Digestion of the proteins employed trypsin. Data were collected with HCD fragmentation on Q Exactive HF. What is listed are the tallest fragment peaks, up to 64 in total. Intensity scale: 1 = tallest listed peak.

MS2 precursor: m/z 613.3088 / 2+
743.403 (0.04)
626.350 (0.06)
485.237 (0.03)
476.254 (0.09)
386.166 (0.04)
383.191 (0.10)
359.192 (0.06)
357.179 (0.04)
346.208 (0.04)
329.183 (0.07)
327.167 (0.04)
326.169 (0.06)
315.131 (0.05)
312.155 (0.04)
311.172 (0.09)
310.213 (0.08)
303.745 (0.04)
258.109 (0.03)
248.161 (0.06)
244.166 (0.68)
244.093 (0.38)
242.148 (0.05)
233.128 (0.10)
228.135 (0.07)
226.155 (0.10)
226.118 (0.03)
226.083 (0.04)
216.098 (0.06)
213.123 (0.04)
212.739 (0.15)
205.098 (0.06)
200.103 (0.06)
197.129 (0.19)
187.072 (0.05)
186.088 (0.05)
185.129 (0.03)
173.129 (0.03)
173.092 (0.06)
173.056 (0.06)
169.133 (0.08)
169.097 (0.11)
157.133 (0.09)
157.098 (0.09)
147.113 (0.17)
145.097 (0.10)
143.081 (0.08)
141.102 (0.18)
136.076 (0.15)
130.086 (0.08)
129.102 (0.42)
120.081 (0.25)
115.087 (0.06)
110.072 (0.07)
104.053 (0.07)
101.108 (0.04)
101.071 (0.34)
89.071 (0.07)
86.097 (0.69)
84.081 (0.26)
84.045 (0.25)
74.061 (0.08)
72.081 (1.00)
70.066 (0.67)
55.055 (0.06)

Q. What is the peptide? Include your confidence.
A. GDAINEGPIDPK
Estimated confidence: 99%

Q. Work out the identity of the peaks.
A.
| m/z | ion |
|---|---|
| 70.066 | imm(P) |
| 84.045 | imm(E-18) |
| 84.081 | imm(K-17) |
| 86.097 | imm(L/I) |
| 101.108 | imm(K) |
| 129.102 | y1-18 |
| 130.086 | y1-17 |
| 147.113 | y1 |
| 173.056 | b2 |
| 216.098 | a3 |
| 226.083 | b3-18 |
| 226.155 | y2-18 |
| 244.093 | b3 |
| 244.166 | y2 |
| 326.169 | internal PID |
| 329.183 | a4 |
| 357.179 | b4 |
| 359.192 | y3 |
| 383.191 | internal GPID |
| 626.350 | y6 |

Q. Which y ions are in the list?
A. y1, y2, y3 and y6.

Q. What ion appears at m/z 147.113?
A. The signal at m/z 147.113 corresponds to y1, namely the last residue (K), charge 1+.